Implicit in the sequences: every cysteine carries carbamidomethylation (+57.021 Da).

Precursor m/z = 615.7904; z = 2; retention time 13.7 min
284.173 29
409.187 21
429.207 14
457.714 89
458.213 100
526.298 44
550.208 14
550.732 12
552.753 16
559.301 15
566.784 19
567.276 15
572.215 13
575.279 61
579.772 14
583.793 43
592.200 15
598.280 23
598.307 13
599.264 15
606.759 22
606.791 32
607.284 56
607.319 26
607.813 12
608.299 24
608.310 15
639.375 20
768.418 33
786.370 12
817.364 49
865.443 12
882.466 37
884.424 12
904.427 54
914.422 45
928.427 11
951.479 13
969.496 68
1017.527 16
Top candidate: M[Oxidation]NSNEIEIHK (confidence 99%)
Calculated monoisotopic mass: 1229.5710 Da
Backbone bonds with an ion: 6 of 9
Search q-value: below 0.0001
Order not shown by the fragments: M1-N2, E7-I8, H9-K10
Peak identities:
284.173: y2
526.298: y4
639.375: y5
768.418: y6
882.466: y7
969.496: y8
592.200: b5
865.443: y7-NH3
951.479: y8-H2O
583.793: p-CH4SO(2+)
606.791: p-H2O(2+)
607.284: p-NH3(2+)

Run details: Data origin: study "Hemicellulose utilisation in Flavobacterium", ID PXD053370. Biological source: Flavobacterium sp. F52. Protease for the digest: trypsin. The mass spectrometer was Orbitrap Fusion.